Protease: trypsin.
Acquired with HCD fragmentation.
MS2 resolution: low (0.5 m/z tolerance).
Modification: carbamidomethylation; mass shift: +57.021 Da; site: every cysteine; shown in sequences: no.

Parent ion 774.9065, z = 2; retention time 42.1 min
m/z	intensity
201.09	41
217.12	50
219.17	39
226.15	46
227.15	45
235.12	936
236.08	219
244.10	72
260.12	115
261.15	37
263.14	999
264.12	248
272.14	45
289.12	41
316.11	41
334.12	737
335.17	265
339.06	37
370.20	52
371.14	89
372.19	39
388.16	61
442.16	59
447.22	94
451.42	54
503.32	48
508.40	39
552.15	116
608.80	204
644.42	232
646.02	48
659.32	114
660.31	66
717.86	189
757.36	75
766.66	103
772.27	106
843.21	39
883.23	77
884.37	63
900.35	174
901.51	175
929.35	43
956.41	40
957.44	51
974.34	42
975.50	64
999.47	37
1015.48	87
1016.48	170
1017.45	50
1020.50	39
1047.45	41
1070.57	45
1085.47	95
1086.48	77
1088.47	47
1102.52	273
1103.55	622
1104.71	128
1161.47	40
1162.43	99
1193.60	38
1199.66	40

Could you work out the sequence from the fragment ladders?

Taking the precursor at m/z 774.9065 with its charge of 2+, we get a neutral mass of 1547.798 Da.

Reading from the C-terminal end, the y series starts at water plus a proton (19.018):
y2 260.12: +241.10 = a gap consistent with K/Q + L/I
y3 388.16: +128.04 = K/Q
y4 503.32: +115.16 = D
y5 659.32: +156.00 = R
y6 772.27: +112.95 = L/I
y7 900.35: +128.08 = K/Q
y8 1015.48: +115.13 = D
y9 1102.52: +87.04 = S
From the last y ion to the whole peptide (MH+): 446.29 = a gap of unknown composition

Stepping through the b ions from the N-terminus, beginning from a proton (1.007):
b2 263.14: +262.13 = a gap consistent with D + F, or D + M(+15.99), or M + M, or V + Y
b3 334.12: +70.98 = A
b4 447.22: +113.10 = L/I
b 1161.47: +714.25 = a gap of unknown composition
The whole peptide (MH+ - H2O) lies 369.33 above the last b ion, matching a gap of unknown composition

What the steps support is [262.13 Da]ALSD(K/Q)LRD(K/Q)[241.10 Da]; they leave the rest open. Each L may be isoleucine.

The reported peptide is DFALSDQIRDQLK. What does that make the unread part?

DF weighs 262.095, for the gap of 262.13.
LK weighs 241.179, for the gap of 241.10.
Peptide mass: 1547.794 Da (calculated).

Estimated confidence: firm
Assignments:
235.12	a2
260.12	y2
263.14	b2
316.11	b3-18
334.12	b3
370.20	y3-18
371.14	y3-17
388.16	y3
447.22	b4
503.32	y4
508.40	y8^2
608.80	y10^2
659.32	y5
717.86	y12^2
766.66	precursor-17^2
772.27	y6
900.35	y7
1015.48	y8
1085.47	y9-17
1086.48	y9-17 13C
1102.52	y9
1161.47	b10